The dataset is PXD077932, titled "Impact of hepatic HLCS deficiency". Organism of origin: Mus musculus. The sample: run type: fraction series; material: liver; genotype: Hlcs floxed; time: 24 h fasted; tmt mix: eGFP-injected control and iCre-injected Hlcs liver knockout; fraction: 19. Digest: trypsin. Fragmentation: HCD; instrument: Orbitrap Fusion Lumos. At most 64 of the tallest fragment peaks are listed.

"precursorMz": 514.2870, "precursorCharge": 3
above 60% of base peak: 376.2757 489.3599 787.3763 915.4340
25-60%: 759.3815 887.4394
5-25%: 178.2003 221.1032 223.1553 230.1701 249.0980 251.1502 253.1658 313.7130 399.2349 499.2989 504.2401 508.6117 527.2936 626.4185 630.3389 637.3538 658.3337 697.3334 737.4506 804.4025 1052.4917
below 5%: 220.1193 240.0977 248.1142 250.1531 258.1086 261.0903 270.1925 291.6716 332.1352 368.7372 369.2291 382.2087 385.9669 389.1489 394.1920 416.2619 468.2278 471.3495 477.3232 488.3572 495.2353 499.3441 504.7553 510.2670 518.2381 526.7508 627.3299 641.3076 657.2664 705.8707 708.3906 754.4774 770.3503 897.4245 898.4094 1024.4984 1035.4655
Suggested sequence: LREQMEQHLK(+229.16) (almost certain)
Formula: C63[13C]4H114N19[15N]O19S
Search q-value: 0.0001
Protein match: Medium-chain acyl-CoA ligase ACSF2, mitochondrial (Acsf2, Q8VCW8)
Residues: 605-614
Observed mass: 1539.839 Da
Fragment assignments:
223.16 internal HL-CO
230.17 whole tag
240.10 internal EQ-H2O
251.15 internal HL
253.17 b2-NH3
258.11 internal EQ
261.09 internal ME
270.19 b2
313.71 y3++
369.23 y4-NH3++
376.28 y1
382.21 b3-NH3
389.15 internal EQM
394.19 b6++
399.23 b3
471.35 y2-H2O
489.36 y2
499.30 a4
508.61 prec-NH3+++
510.27 b4-NH3
518.24 b8-NH3++
526.75 b8++
527.29 b4
626.42 y3
627.33 y8-H2O++
630.34 a5
641.31 b5-NH3
658.33 b5
705.87 y9-NH3++
737.45 y4-NH3
754.48 y4
759.38 a6
770.35 b6-NH3
787.38 b6
887.44 a7
897.42 b7-H2O
898.41 b7-NH3
915.43 b7
1024.50 a8
1035.47 b8-NH3
1052.49 b8